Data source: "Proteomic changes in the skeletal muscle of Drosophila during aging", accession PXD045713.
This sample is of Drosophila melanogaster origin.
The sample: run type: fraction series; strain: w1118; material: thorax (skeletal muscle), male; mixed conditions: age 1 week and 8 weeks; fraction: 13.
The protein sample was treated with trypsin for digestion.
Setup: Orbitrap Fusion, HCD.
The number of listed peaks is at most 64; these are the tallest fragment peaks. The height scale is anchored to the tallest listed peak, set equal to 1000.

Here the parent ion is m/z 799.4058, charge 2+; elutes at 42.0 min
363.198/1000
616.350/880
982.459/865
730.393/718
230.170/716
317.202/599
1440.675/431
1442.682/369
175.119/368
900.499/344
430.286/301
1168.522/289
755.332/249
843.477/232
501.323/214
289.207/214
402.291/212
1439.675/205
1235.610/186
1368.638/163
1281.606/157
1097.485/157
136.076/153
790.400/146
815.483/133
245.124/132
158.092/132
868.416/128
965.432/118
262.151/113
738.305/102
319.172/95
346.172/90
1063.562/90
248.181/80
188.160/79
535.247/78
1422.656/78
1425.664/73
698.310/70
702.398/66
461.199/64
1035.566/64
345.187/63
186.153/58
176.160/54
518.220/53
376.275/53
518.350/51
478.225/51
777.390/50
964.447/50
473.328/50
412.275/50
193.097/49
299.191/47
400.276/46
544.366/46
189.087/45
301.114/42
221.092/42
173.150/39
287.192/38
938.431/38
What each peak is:
175.119  y1
262.151  y2
363.198  y3
478.225  y4
535.247  y5
698.310  y6
755.332  y7
868.416  y8
982.459  y9
1097.485  y10
1168.522  y11
1281.606  y12
317.202  b1
430.286  b2
501.323  b3
616.350  b4
730.393  b5
843.477  b6
900.499  b7
1063.562  b8
1235.610  b10
158.092  y1-NH3
245.124  y2-NH3
345.187  y3-H2O
346.172  y3-NH3
461.199  y4-NH3
518.220  y5-NH3
738.305  y7-NH3
964.447  y9-H2O
965.432  y9-NH3
412.275  b2-H2O
289.207  a1
402.291  a2
473.328  a3
702.398  a5
815.483  a6
1035.566  a8
790.400  precursor-H2O 2+
189.087  internal-TS
193.097  internal-GY-CO
221.092  internal-GY
301.114  internal-ADN
136.076  Imm-Y
230.170  whole tag
Best match: [+229.1629]-SIADNIGYGDTSR
Assignment confidence: almost certain, 99%
Other candidates: none found
Modified residues: a TMT 6/10/11-plex tag on the N-terminus
Explained intensity: 83%
Residues whose order the peaks leave open: none